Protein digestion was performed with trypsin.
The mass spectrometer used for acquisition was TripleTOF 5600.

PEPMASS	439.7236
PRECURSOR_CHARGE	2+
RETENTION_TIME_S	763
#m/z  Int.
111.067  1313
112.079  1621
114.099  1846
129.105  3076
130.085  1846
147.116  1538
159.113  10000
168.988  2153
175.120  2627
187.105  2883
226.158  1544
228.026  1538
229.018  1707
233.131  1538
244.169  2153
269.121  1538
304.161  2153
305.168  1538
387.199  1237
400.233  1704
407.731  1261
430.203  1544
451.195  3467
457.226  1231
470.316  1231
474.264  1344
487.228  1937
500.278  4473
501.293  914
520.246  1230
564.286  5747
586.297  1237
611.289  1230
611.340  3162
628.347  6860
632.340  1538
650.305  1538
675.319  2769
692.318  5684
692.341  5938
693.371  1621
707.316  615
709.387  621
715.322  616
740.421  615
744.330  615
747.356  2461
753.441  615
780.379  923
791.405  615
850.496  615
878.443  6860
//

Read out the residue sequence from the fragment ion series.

Precursor at m/z 439.7236 and 2+, hence neutral mass 877.433 Da.

Here is the y series, read from the C-terminus and starting from water plus a proton (19.018):
y1 175.120: +156.102 = R
y2 304.161: +129.041 = E
y3 451.195: +147.034 = M(+15.99)
y4 564.286: +113.091 = L/I
y5 692.341: +128.055 = Q
y6 791.405: +99.064 = V
The gap from the last y ion to the whole peptide (MH+) is 87.03, which corresponds to S

Match = SVQLM[+15.9949]ER, mass (calc.) = 877.433 Da. The mass differences alone cannot distinguish L from I.

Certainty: 0.99
Identified fragments:
175.12	y1
304.16	y2
451.20	y3
564.29	y4
692.34	y5
791.41	y6
187.11	b2
500.28	y4-CH4SO
675.32	y5-NH3
387.20	y6-H2O^2
159.11	a2
878.44	precursor